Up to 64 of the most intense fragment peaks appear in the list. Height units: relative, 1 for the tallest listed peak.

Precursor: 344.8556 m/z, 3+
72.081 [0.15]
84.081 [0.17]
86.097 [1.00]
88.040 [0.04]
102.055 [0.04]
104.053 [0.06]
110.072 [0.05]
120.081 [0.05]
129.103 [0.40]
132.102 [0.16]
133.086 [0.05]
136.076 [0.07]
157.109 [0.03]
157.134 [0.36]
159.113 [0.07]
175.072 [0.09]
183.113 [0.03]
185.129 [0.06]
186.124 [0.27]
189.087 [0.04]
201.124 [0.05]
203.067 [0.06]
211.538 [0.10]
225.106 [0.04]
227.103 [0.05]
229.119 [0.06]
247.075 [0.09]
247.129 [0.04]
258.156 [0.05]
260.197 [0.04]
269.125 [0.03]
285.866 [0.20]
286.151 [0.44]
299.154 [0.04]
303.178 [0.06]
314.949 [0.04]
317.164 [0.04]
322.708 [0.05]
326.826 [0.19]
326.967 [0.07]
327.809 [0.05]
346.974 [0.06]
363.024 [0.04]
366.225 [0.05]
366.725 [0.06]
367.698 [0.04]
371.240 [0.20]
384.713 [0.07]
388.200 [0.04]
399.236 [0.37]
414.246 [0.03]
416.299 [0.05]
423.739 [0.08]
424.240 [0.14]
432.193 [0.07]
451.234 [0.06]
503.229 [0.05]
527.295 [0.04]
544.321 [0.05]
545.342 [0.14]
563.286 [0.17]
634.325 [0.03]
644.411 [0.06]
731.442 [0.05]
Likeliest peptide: REIAGKMDL, 99%
Matched intensity: 57%
Backbone bonds with an ion: 6 of 8
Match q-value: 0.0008
Protein match: Rho guanine nucleotide exchange factor 18 (ARHGEF18, Q6ZSZ5)
Position in protein: 655-663
Organism: Homo sapiens
Precursor neutral mass: 1031.545 Da
Order taken from the database: R1-E2, K6-M7
Peak labels: {"y1": 132.102, "y2": 247.129, "y5": 563.286, "y6": 634.325, "b2": 286.151, "b3": 399.236, "b5": 527.295, "b8 2+": 451.234, "y2-H2O": 229.119, "b2-NH3": 269.125, "b7-H2O 2+": 384.713, "a2": 258.156, "a3": 371.240, "internal-IA-CO": 157.134, "internal-IA": 185.129, "internal-GK": 186.124, "internal-MD": 247.075, "internal-GKM": 317.164, "internal-AGKM": 388.200, "internal-GKMD": 432.193, "immonium K-NH3": 84.081, "immonium L/I": 86.097, "immonium D": 88.040, "immonium E": 102.055, "immonium M": 104.053}

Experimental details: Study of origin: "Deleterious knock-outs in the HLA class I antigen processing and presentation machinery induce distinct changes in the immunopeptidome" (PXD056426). In terms of species, the sample is from Homo sapiens. Recorded for this sample: strain: HAP1; material: cultured cells; extract: HLA class I immunopeptides (W6/32 immunoprecipitation). The peptides were measured without protease digestion. Note that the data were acquired on Q Exactive HF with HCD fragmentation.